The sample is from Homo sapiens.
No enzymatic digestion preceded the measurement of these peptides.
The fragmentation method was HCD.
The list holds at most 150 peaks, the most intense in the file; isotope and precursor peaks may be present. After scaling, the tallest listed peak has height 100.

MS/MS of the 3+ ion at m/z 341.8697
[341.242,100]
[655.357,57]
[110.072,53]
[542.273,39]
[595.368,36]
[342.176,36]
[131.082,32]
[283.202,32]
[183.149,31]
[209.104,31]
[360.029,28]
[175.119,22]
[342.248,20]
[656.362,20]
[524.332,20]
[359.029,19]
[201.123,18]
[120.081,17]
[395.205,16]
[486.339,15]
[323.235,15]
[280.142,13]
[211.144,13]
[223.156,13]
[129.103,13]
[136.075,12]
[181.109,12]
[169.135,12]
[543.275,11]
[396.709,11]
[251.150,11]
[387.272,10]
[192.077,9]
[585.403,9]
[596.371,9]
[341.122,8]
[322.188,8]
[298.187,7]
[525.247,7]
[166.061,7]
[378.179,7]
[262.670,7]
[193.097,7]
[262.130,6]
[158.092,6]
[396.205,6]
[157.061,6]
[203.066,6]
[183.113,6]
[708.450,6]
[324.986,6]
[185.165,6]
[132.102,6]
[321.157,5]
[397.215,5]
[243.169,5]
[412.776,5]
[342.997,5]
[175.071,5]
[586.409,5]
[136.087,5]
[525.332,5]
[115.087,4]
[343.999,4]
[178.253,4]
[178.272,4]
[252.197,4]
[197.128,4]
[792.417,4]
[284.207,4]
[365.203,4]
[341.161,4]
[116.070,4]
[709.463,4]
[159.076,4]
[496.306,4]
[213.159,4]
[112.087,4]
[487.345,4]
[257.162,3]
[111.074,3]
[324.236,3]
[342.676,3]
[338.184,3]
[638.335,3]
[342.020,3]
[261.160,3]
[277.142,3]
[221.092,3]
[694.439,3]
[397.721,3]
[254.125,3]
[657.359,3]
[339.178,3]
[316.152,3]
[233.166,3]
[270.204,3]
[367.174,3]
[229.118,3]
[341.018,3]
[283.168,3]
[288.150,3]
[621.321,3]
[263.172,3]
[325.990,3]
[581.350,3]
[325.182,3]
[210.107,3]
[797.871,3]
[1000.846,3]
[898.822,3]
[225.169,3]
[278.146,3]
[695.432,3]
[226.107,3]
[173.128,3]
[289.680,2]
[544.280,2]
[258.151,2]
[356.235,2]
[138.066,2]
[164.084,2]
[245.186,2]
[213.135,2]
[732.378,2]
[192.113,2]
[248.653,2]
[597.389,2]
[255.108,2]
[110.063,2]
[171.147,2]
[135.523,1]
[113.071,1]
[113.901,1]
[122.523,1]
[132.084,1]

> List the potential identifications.
1) LSDIAHRIV (99%)

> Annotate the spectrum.
mz,ion
110.072,H immonium
595.368,y_5
524.332,y_4
201.123,b_2
387.272,y_3
596.371,y_5 iso1
298.187,y_5++
262.670,y_4++
183.113,b_2-H2O
708.450,y_6
525.332,y_4 iso1
213.159,y_2-H2O
112.087,R-NH3 immonium
111.074,H immonium iso1
316.152,b_3
263.172,y_4++ iso1
173.128,a_2

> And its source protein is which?
Fructose-bisphosphate aldolase A (ALDOA, P04075), residues 16 to 24.